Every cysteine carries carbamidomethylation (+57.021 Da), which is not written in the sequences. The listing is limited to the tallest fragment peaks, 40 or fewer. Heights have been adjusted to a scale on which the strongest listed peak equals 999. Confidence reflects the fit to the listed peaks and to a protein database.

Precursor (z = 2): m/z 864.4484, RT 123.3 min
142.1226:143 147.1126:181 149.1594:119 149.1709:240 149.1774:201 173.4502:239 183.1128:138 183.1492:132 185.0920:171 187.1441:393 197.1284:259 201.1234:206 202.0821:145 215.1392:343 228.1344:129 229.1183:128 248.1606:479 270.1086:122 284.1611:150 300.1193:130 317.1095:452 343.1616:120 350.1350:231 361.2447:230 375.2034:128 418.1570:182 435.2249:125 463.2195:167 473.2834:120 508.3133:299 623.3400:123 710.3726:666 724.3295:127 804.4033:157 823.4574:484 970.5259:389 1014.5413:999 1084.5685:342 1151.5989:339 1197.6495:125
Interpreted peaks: 147.1126 -> y1 +K, 248.1606 -> y2 +T, 361.2447 -> y3 +I, 508.3133 -> y4 +F, 623.3400 -> y5 +D, 710.3726 -> y6 +S, 823.4574 -> y7 +I, 970.5259 -> y8 +F, 1084.5685 -> y9 +N, 1197.6495 -> y10 +L, 215.1392 -> b2 +LT, 197.1284 -> b2-H2O, 284.1611 -> b3-H2O, 187.1441 -> a2, 183.1128 -> int IS-H2O, 201.1234 -> int IS, 202.0821 -> int SN, 228.1344 -> int LN, 229.1183 -> int DL, 317.1095 -> int SND, 343.1616 -> int NDL, 350.1350 -> int SDF, 375.2034 -> int LNF, 418.1570 -> int TSND, 463.2195 -> int FISD
Proposed sequence: LTSNDLNFISDFITK
Certainty: 99%
Mods: none
Monoisotopic mass: 1726.8778 Da
Error: +2.6 ppm
Bond coverage: 11 of 14
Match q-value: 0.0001
Precursor neutral mass: 1726.882 Da

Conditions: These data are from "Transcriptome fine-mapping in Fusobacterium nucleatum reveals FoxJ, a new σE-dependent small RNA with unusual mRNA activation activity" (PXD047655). The specimen is from Fusobacterium nucleatum subsp. nucleatum ATCC 23726. Sample details: strain: ATCC 23726; material: cells; genome: NZ_CP028109.1. The enzyme used for digestion was trypsin. Spectra from Orbitrap Fusion, fragmentation method HCD.